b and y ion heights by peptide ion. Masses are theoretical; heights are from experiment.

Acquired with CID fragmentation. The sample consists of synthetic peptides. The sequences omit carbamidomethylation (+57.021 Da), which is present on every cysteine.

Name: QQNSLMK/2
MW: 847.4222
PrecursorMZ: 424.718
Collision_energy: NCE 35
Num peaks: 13
147.113 51 y1
257.124 37 b2
278.153 2 y2
296.660 18 y5^2+
360.689 32 y6^2+
371.167 24 b3
391.237 8 y3
458.199 4 b4
478.269 2 y4
571.283 7 b5
592.312 11 y5
702.324 17 b6
720.371 100 y6

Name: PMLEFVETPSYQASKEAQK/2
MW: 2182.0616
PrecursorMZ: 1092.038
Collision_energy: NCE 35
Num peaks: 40
342.185 2 b3
346.208 2 y3
471.227 10 b4
475.251 3 y4
570.288 1 y10^2+
603.346 2 y5
618.296 17 b5
669.338 1 y12^2+
690.378 6 y6
717.364 15 b6
733.860 2 y13^2+
761.415 7 y7
783.394 1 y14^2+
846.407 18 b7
856.928 8 y15^2+
889.474 4 y8
919.438 4 b16^2+
921.449 6 y16^2+
947.454 19 b8
954.956 1 b17^2+
977.991 10 y17^2+
1018.985 5 b18^2+
1044.507 1 b9
1052.537 4 y9
1131.539 1 b10
1139.569 3 y10
1236.622 100 y11
1294.602 3 b11
1337.670 44 y12
1422.661 2 b12
1466.712 37 y13
1493.698 2 b13
1565.781 17 y14
1580.730 1 b14
1708.825 2 b15
1712.849 9 y15
1837.868 4 b16
1841.892 2 y16
1908.905 3 b17
1954.976 1 y17

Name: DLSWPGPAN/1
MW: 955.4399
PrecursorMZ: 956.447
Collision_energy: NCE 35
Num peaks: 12
301.151 2 y3
316.150 1 b3
358.172 1 y4
455.225 100 y5
502.230 1 b4
599.282 1 b5
641.304 18 y6
656.304 2 b6
728.336 4 y7
753.357 1 b7
824.394 13 b8
841.420 1 y8

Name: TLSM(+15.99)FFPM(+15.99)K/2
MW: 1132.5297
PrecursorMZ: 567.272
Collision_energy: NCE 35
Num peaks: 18
215.139 19 b2
294.148 2 y2
302.171 3 b3
343.173 1 y5^2+
391.201 65 y3
416.690 1 y6^2+
449.206 5 b4
460.206 74 y7^2+
516.748 5 y8^2+
538.269 29 y4
596.275 10 b5
685.338 19 y5
743.343 35 b6
832.373 11 y6
840.396 2 b7
919.405 100 y7
987.431 11 b8
1032.489 1 y8

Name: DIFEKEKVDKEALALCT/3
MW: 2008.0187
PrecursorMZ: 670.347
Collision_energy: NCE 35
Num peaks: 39
229.118 2 b2
280.096 8 y2
317.166 1 b5^2+
376.187 1 b3
393.180 2 y3
453.242 1 y8^2+
464.217 1 y4
495.269 1 b8^2+
505.229 1 b4
510.755 1 y9^2+
560.289 1 y10^2+
577.301 8 y5
616.830 2 b10^2+
624.337 1 y11^2+
633.324 3 b5
648.339 3 y6
681.351 1 b11^2+
688.858 1 y12^2+
716.870 4 b12^2+
762.367 2 b6
773.412 15 b13^2+
777.381 1 y7
808.930 30 b14^2+
817.427 3 y14^2+
865.472 100 b15^2+
890.462 9 b7
890.961 11 y15^2+
905.476 2 y8
945.487 43 b16^2+
989.530 1 b8
1020.503 1 y9
1104.557 2 b9
1119.571 1 y10
1232.652 1 b10
1247.666 1 y11
1361.695 1 b11
1376.709 1 y12
1432.732 1 b12
1545.816 1 b13

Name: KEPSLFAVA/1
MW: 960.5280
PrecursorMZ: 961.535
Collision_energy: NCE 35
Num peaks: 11
355.198 1 b3
407.229 1 y4
442.230 1 b4
520.313 1 y5
555.314 9 b5
607.345 1 y6
702.382 18 b6
704.398 30 y7
773.419 29 b7
833.440 4 y8
872.488 100 b8

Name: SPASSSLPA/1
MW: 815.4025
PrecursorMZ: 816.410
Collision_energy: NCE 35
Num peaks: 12
256.129 1 b3
300.192 1 y3
343.161 2 b4
387.224 1 y4
430.193 2 b5
474.256 1 y5
517.225 4 b6
561.288 1 y6
630.309 100 b7
632.325 1 y7
727.362 2 b8
729.378 1 y8

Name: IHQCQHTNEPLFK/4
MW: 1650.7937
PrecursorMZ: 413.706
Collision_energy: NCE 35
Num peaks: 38
126.079 1 b2^2+
147.113 4 y1
190.108 1 b3^2+
204.136 1 y3^2+
251.150 4 b2
252.663 56 y4^2+
270.123 1 b4^2+
294.181 25 y2
302.473 1 b7^3+
317.184 1 y5^2+
329.175 1 y8^3+
334.153 1 b5^2+
340.487 6 b8^3+
371.861 2 y9^3+
374.205 37 y6^2+
379.209 2 b3
402.682 5 b6^2+
407.265 17 y3
415.853 1 b10^3+
425.205 1 y10^3+
453.206 3 b7^2+
453.547 3 b11^3+
467.891 4 y11^3+
493.259 1 y8^2+
504.318 59 y4
510.227 39 b8^2+
513.577 2 y12^3+
557.288 3 y9^2+
574.749 100 b9^2+
623.275 22 b10^2+
633.361 1 y5
637.303 1 y10^2+
667.298 1 b5
679.817 2 b11^2+
747.404 1 y6
753.351 1 b12^2+
804.357 1 b6
905.405 1 b7

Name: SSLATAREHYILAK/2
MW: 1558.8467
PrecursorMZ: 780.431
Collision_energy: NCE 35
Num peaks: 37
218.150 1 y2
288.155 1 b3
331.234 13 y3
344.193 1 b7^2+
359.193 1 b4
408.714 1 b8^2+
437.245 1 y7^2+
444.318 9 y4
460.240 1 b5
477.244 20 b9^2+
515.296 1 y8^2+
531.277 1 b6
550.814 1 y9^2+
558.775 91 b10^2+
601.338 30 y10^2+
607.381 9 y5
615.317 100 b11^2+
636.857 6 y11^2+
671.859 84 b12^2+
687.378 7 b7
693.399 9 y12^2+
707.378 64 b13^2+
736.915 3 y13^2+
744.440 8 y6
816.421 11 b8
873.483 3 y7
953.480 24 b9
1029.584 3 y8
1100.621 4 y9
1116.543 17 b10
1201.669 8 y10
1229.627 33 b11
1272.706 2 y11
1342.711 17 b12
1385.790 1 y12
1413.749 6 b13
1472.822 1 y13

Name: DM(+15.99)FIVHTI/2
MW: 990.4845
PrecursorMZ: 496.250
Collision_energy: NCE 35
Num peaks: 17
233.150 7 y2
235.142 1 y4^2+
263.070 48 b2
365.218 3 y6^2+
370.208 34 y3
380.178 2 b6^2+
410.138 42 b3
430.702 19 b7^2+
438.736 10 y7^2+
469.277 55 y4
523.222 29 b4
582.361 39 y5
622.291 16 b5
729.429 100 y6
759.349 9 b6
860.397 8 b7
876.465 1 y7

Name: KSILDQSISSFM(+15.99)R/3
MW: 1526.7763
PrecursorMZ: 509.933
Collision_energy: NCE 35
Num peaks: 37
165.113 1 b3^2+
175.119 3 y1
216.134 1 b2
221.655 1 b4^2+
235.115 1 y3^2+
278.631 3 y4^2+
322.147 25 y5^2+
322.154 25 y2
329.218 1 b3
343.198 2 b6^2+
378.689 7 y6^2+
386.714 7 b7^2+
422.205 3 y7^2+
442.302 6 b4
443.256 24 b8^2+
469.223 16 y3
486.234 3 y8^2+
486.772 17 b9^2+
530.288 5 b10^2+
543.748 1 y9^2+
556.255 20 y4
557.329 9 b5
600.290 1 y10^2+
603.822 3 b11^2+
643.287 100 y5
656.832 1 y11^2+
677.340 5 b12^2+
685.388 4 b6
700.348 4 y12^2+
756.371 4 y6
772.420 19 b7
843.403 1 y7
885.504 12 b8
971.461 1 y8
972.536 1 b9
1059.568 1 b10
1199.573 1 y10

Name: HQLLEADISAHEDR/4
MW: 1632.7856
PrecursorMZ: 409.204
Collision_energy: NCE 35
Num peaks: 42
175.119 1 y1
186.087 1 y4^3+
190.108 1 b3^2+
209.766 1 y5^3+
210.098 1 y3^2+
246.650 29 b4^2+
266.125 3 b2
276.472 2 y7^3+
278.627 3 y4^2+
290.146 1 y2
311.171 24 b5^2+
314.146 3 y5^2+
314.814 4 y8^3+
338.493 35 y9^3+
346.690 12 b6^2+
357.662 21 y6^2+
379.209 43 b3
381.507 21 y10^3+
404.203 1 b7^2+
414.204 3 y7^2+
419.188 1 y3
419.202 1 y11^3+
456.897 1 y12^3+
460.745 3 b8^2+
471.717 54 y8^2+
487.232 1 b13^3+
492.293 28 b4
499.583 1 y13^3+
504.261 3 b9^2+
507.236 100 y9^2+
539.780 1 b10^2+
556.247 1 y4
571.757 94 y10^2+
608.309 1 b11^2+
621.336 21 b5
627.284 1 y5
628.299 1 y11^2+
684.841 1 y12^2+
692.373 1 b6
714.317 1 y6
807.400 1 b7
920.484 1 b8

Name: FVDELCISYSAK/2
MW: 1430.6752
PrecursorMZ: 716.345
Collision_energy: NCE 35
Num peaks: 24
218.150 1 y2
247.144 12 b2
305.182 11 y3
362.171 10 b3
414.700 1 y7^2+
468.245 29 y4
471.242 3 y8^2+
491.214 12 b4
555.277 52 y5
593.276 8 y10^2+
604.298 30 b5
642.811 3 y11^2+
668.361 25 y6
764.328 13 b6
828.392 90 y7
877.412 26 b7
941.476 38 y8
964.444 16 b8
1070.519 16 y9
1127.508 8 b9
1185.546 100 y10
1214.540 4 b10
1284.614 1 y11
1285.577 2 b11

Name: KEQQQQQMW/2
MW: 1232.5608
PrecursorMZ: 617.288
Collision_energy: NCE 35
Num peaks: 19
205.097 35 y1
258.145 3 b2
321.664 1 b5^2+
336.138 46 y2
385.693 4 b6^2+
386.203 11 b3
449.723 25 b7^2+
464.196 17 y3
514.262 19 b4
515.243 96 b8^2+
592.255 19 y4
642.321 25 b5
720.313 13 y5
770.379 39 b6
848.372 10 y6
898.438 70 b7
976.431 5 y7
1029.478 100 b8
1105.473 1 y8